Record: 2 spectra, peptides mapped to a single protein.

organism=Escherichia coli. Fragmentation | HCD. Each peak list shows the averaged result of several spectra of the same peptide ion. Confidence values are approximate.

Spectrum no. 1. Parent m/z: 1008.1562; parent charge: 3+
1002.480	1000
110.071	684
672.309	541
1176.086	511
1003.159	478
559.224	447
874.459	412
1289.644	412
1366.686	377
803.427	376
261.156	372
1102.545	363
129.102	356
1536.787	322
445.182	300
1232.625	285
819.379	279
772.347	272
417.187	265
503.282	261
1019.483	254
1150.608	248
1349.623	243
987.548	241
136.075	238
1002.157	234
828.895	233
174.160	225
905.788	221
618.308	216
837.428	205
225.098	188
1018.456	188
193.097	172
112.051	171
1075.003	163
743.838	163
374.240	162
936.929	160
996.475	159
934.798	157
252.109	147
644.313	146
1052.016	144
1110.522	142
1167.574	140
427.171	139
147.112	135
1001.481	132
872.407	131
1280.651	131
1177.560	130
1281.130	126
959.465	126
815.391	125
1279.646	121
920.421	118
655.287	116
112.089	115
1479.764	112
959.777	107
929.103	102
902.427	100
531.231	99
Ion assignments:
147.112 → y1 +K
261.156 → y2 +N
374.240 → y3 +L
503.282 → y4 +E
618.308 → y5 +D
803.427 → y7 +GK
874.459 → y8 +A
987.548 → y9 +L
1150.608 → y10 +Y
1279.646 → y11 +E
1366.686 → y12 +S
1479.764 → y13 +L
1536.787 → y14 +G
837.428 → y15 2+ +H
1002.480 → y18 2+ +SNE
1052.016 → y19 2+ +V
1102.545 → y20 2+ +T
1176.086 → y21 2+ +F
1232.625 → y22 2+ +L
1289.644 → y23 2+ +N
905.788 → y24 3+ +H
934.798 → y25 3+ +S
445.182 → b4
559.224 → b5 +N
672.309 → b6 +L
819.379 → b7 +F
920.421 → b8 +T
1019.483 → b9 +V
1349.623 → b12 +SNE
743.838 → b13 2+ +H
772.347 → b14 2+ +G
828.895 → b15 2+ +L
872.407 → b16 2+ +S
936.929 → b17 2+ +E
1018.456 → b18 2+ +Y
1075.003 → b19 2+ +L
1110.522 → b20 2+ +A
129.102 → y1-H2O
1167.574 → y21-NH3 2+
1281.130 → y23-NH3 2+
427.171 → b4-H2O
655.287 → b6-NH3
1001.481 → b9-H2O
193.097 → a2
417.187 → a4
531.231 → a5
644.313 → a6
1002.157 → precursor-H2O 3+
225.098 → internal SH
252.109 → internal HN
110.071 → H immonium
136.075 → Y immonium
1280.651 → y11 13C
Candidate peptides: {"GYSHNLFTVSNEHGLSEYLAGKDELNK": "near certain, 99%"}

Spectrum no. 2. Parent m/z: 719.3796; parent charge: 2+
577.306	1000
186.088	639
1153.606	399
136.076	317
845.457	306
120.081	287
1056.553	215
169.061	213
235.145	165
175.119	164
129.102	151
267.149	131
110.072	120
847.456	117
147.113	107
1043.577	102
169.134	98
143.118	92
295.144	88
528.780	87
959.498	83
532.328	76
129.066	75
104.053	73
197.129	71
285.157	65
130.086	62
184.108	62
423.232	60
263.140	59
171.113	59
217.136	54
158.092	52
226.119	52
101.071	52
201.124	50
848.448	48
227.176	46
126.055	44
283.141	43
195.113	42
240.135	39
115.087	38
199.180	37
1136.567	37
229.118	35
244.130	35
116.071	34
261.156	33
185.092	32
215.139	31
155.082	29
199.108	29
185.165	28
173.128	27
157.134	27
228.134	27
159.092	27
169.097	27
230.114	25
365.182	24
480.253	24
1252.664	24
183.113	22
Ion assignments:
175.119 → y1 +R
532.328 → y4 +LLM
845.457 → y7 +PSE
423.232 → y7 2+
959.498 → y8 +N
480.253 → y8 2+
1056.553 → y9 +P
528.780 → y9 2+
1153.606 → y10 +P
577.306 → y10 2+
1252.664 → y11 +V
186.088 → b2 +GQ
285.157 → b3 +V
169.061 → b2-NH3
267.149 → b3-H2O
365.182 → b4-NH3
158.092 → a2
169.134 → internal VP-CO
185.092 → internal PS
195.113 → internal PP
197.129 → internal VP
199.180 → internal LL-CO
227.176 → internal LL
228.134 → internal QV
101.071 → Q immonium
104.053 → M immonium
Candidate peptides: {"GQVPPNPSELLMR": "near certain, 99%"}

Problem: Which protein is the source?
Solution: Tyrosine-protein kinase etk (etk, P38134).

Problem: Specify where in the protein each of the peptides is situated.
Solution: GYSHNLFTVSNEHGLSEYLAGKDELNK (573-599), GQVPPNPSELLMR (615-627).

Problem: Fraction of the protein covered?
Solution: 40 of 726 residues (6%).